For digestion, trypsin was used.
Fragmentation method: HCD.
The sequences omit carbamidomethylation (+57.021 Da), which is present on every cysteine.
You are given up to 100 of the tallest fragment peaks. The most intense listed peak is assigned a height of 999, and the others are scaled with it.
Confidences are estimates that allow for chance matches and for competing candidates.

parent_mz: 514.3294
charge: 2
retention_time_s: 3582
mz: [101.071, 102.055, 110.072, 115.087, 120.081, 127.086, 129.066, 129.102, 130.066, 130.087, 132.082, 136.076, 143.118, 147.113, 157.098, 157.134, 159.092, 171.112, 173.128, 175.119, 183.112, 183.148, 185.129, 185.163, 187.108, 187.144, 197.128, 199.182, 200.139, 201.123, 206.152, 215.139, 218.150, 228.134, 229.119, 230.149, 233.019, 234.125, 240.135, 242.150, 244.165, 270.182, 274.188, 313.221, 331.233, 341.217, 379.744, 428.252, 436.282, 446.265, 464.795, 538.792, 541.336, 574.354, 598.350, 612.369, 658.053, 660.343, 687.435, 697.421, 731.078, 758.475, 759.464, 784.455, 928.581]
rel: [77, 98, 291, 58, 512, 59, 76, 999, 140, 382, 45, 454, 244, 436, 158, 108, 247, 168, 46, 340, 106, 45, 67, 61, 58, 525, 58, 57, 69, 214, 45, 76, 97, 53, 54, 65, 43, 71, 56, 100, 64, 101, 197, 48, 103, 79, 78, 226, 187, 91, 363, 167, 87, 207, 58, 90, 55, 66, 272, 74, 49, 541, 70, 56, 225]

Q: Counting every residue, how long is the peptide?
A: 10 amino acid residues.

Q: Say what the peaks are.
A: 129.10: a2, 130.09: y1-NH3, 143.12: int(GL-CO), 147.11: y1, 157.10: b2, 157.13: int(LA-CO), 171.11: int(GL), 185.13: int(LA), 200.14: y2-H2O, 201.12: y2-NH3, 218.15: y2, 229.12: int(DL), 242.15: int(GLA), 270.18: b3, 313.22: y3-H2O, 331.23: y3, 341.22: b4, 379.74: y7^2+, 428.25: y4-H2O, 436.28: y8^2+, 446.27: y4, 464.80: y9^2+, 574.35: y5, 687.44: y6, 697.42: b7, 758.48: y7, 928.58: y9

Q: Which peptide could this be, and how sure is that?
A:
#1 VGLALKDLAK [confident]

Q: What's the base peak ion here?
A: The ion observed at m/z 129.102 is a2. It represents the first 2 residues (VG), charge 1+, minus CO.